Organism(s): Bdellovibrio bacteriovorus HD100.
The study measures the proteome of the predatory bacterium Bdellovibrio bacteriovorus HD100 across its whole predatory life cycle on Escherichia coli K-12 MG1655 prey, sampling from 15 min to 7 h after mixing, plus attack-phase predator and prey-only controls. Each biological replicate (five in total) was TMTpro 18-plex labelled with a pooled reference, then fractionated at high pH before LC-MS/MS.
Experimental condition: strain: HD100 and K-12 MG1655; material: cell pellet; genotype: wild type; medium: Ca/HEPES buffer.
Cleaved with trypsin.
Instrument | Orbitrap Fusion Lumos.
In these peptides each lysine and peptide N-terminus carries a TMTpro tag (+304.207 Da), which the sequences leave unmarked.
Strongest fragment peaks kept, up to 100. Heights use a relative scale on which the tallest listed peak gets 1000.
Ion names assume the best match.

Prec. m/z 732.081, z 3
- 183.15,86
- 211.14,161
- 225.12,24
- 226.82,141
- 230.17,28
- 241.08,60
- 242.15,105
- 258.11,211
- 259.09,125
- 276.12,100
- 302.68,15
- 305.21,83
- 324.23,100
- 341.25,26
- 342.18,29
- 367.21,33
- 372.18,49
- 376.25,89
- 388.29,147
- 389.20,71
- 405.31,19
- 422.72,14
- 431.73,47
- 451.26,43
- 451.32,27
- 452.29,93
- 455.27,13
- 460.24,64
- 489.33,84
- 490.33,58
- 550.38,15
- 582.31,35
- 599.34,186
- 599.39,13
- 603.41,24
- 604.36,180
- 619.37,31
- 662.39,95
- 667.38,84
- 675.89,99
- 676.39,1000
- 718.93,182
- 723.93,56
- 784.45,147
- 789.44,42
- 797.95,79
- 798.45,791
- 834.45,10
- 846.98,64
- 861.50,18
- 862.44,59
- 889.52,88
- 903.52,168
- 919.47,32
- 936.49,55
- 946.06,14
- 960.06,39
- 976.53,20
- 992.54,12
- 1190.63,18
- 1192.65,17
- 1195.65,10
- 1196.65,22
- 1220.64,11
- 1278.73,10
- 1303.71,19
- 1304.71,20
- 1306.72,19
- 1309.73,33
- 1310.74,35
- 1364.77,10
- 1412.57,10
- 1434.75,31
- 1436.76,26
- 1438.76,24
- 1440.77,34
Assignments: 676.39 b7(2+), 798.45 b9(2+), 258.11 y2-18, 599.34 y5, 604.36 b3, 903.52 b11(2+), 211.14 internal PL, 259.09 y2-17, 242.15 internal LQ, 324.23 internal PLL, 276.12 y2, 452.29 internal PLLQ, 376.25 b1, 183.15 internal PL-28, 489.33 b2, 667.38 b7-18(2+), 305.21 intact tag, 389.20 y3, 846.98 b10(2+), 862.44 b5, 490.33 internal GK, 723.93 b8-18(2+), 372.18 y3-17, 789.44 b9-18(2+), 960.06 b12(2+), 582.31 y5-17, 919.47 b6, 619.37 internal EGK, 342.18 internal LMP, 603.41 internal GKL, 455.27 internal LMPL, 834.45 a5
Sequence: ALDEEGKLMPLLQE, 99%
Mods: only the fixed ones
Calculated mass: 2193.2212 Da
Cleavages seen: 10 of 13
Source protein: Glutaredoxin (grxC, Q6MNE8)
Species: Bdellovibrio bacteriovorus
Observed mass: 2193.221 Da
Residues the ladder does not order: L8-M9, Q13-E14